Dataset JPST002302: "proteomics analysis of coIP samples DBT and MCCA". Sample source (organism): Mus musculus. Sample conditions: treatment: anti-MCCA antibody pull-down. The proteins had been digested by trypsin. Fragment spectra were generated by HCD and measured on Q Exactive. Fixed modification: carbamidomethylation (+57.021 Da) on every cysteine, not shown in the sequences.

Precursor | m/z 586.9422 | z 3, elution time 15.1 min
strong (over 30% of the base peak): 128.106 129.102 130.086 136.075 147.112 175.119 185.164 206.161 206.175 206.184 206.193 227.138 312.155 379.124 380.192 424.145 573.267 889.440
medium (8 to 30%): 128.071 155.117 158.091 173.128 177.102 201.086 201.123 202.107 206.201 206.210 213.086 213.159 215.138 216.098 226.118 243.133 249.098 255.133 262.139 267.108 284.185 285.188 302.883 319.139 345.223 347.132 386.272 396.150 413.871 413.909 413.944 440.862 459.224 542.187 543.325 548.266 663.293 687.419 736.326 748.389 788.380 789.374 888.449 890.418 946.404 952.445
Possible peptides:
1) [Delta:H(2)C(2)]-VEGFNYAGM[Oxidation]GNSTNKK - 90%
Mods: an acetaldehyde adduct on the N-terminus and oxidation on M9
Error: +0.3 ppm
Explained intensity: 30%
Backbone bonds with an ion: 8 of 15
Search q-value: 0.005
Organism: Mus musculus
Stretches of unproven order: V1-E2, G8-M9, G10-K15
Fragment matches: 129.102 = y1-H2O+ | 130.086 = y1-NH3+ | 136.075 = imm(Y) | 147.112 = y1+ | 227.138 = a2+ | 255.133 = b2+ | 312.155 = b3+ | 319.139 = int(GFN) | 459.224 = b4+ | 573.267 = b5+ | 736.326 = b6+ | 748.389 = y7+ | 888.449 = y9-CH4SO+ | 952.445 = y9+